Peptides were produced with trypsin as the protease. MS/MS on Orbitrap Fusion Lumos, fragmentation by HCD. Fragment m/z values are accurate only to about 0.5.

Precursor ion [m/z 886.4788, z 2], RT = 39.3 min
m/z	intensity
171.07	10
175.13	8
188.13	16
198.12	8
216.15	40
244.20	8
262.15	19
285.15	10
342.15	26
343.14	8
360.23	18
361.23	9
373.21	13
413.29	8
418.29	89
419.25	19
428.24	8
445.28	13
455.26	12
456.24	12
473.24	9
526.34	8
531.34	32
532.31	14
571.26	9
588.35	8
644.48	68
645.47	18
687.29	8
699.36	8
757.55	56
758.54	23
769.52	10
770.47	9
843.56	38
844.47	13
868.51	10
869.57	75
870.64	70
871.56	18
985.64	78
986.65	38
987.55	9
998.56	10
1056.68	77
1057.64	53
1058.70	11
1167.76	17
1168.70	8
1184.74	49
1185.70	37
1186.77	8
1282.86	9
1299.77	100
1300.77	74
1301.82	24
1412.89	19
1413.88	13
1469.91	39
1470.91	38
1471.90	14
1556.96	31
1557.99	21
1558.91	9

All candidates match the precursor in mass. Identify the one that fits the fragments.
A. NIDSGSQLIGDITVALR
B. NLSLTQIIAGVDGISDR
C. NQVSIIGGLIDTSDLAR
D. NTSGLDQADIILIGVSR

Candidate D, NTSGLDQADIILIGVSR. b and y ions matched in the spectrum: 5 for A, 5 for B, 5 for C and 19 for D.

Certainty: 0.99
Fragment ions: 1299.77 (y12), 418.29 (y4), 985.64 (y9), 1056.68 (y10), 1300.77 (y12 isotope), 870.64 (y8), 644.48 (y6), 757.55 (y7), 1057.64 (y10 isotope), 1184.74 (y11), 216.15 (b2), 1469.91 (y14), 1470.91 (y14 isotope), 986.65 (y9 isotope), 1185.70 (y11 isotope), 531.34 (y5), 1556.96 (y15), 342.15 (b4-H2O), 758.54 (y7 isotope), 1557.99 (y15 isotope), 262.15 (y2), 419.25 (y4 isotope), 1412.89 (y13), 871.56 (y8 isotope), 360.23 (b4), 645.47 (y6 isotope), 1167.76 (y11-NH3), 188.13 (a2), 532.31 (y5 isotope), 1413.88 (y13 isotope), 445.28 (a5), 455.26 (b5-H2O), 456.24 (b5-NH3), 998.56 (b10-NH3), 285.15 (b3-H2O), 473.24 (b5), 361.23 (y3), 571.26 (b6-NH3), 244.20 (y2-H2O), 1168.70 (y11-NH3 isotope), 175.13 (y1), 699.36 (b7-NH3), 588.35 (b6), 198.12 (b2-H2O)